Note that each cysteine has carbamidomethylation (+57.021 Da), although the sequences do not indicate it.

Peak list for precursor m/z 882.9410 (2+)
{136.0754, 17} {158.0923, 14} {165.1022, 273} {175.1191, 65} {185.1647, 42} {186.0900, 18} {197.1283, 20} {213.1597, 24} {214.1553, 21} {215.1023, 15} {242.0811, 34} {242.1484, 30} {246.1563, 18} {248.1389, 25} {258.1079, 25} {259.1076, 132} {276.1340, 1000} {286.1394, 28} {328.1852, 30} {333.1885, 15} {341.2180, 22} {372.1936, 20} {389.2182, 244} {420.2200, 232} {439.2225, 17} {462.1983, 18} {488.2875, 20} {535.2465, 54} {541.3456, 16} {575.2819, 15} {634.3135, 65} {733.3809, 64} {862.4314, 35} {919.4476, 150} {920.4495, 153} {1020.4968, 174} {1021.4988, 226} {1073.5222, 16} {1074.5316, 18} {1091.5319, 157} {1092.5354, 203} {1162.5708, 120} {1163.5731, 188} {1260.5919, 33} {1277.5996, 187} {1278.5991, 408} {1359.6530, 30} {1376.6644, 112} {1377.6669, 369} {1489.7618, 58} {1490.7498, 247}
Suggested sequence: FQIVDAATGEVVDSSAR (secure)
Precursor mass error: -0.9 ppm
Precursor neutral mass: 1763.867 Da
Assignments:
b2 276.1340
b3 389.2182
y4 420.2200
y11 iso1 1092.5354
y13 1277.5996
y10 1020.4968
y11 1091.5319
y9 iso1 920.4495
y9 919.4476
b2-NH3 259.1076
y12 1162.5708
y14 1376.6644
y6 634.3135
y1 175.1191
y7 733.3809
y15 1489.7618
y5 535.2465
int(IV-CO) 185.1647
y8 862.4314
int(QI) 242.1484
int(IVD) 328.1852
int(VDA) 286.1394
a2 248.1389
int(DAA) 258.1079
int(IV) 213.1597
int(QIV) 341.2180
int(QI-CO) 214.1553
b3-NH3 372.1936
b4 488.2875
y11-H2O iso1 1074.5316
y2 246.1563
y11-H2O 1073.5222
int(VD) 215.1023
y3 333.1885
y1-NH3 158.0923

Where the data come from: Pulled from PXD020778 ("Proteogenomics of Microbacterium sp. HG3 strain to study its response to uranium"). Source organism: Microbacterium sp. Digestion was done with trypsin. Data were collected on Q Exactive HF.